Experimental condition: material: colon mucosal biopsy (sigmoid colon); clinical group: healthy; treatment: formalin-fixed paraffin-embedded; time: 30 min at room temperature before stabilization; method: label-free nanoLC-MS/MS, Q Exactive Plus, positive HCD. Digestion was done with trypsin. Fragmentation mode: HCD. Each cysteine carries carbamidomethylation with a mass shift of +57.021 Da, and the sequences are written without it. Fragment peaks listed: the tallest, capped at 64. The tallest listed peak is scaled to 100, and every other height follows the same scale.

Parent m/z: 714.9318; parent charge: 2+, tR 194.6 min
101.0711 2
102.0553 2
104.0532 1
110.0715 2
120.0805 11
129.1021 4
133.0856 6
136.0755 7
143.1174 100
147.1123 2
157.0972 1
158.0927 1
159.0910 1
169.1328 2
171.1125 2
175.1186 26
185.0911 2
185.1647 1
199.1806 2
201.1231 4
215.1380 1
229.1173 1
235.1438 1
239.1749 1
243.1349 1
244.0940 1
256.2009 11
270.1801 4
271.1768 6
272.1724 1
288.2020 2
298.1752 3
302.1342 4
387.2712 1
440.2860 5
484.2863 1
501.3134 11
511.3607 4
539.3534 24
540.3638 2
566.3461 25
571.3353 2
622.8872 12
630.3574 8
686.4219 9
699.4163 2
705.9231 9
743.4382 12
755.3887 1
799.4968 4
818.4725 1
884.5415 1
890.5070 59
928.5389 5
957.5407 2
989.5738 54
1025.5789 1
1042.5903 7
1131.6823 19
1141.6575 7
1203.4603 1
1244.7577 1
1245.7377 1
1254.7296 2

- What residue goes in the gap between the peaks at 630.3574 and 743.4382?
  Measured gap 113.0808 versus residue mass 113.0841: a match to leucine or isoleucine (L/I).

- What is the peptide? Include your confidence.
  - [Acetyl]-GVLKVFLENVIR | secure, 98%

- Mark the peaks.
  175.1186 (y1 +R), 288.2020 (y2 +I), 387.2712 (y3 +V), 501.3134 (y4 +N), 630.3574 (y5 +E), 743.4382 (y6 +L), 890.5070 (y7 +F), 989.5738 (y8 +V), 440.2860 (b4), 539.3534 (b5 +V), 686.4219 (b6 +F), 928.5389 (b8 +LE), 1042.5903 (b9 +N), 1141.6575 (b10 +V), 571.3353 (b10 2+), 158.0927 (y1-NH3), 271.1768 (y2-NH3), 484.2863 (y4-NH3), 171.1125 (a2), 511.3607 (a5), 705.9231 (prec-H2O 2+), 215.1380 (internal-LE-CO), 243.1349 (internal-LE), 244.0940 (internal-EN), 102.0553 (imm. E), 120.0805 (imm. F)

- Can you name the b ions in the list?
  b4, b5, b6, b8, b9 and b10.

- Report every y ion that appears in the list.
  y1, y2, y3, y4, y5, y6, y7 and y8.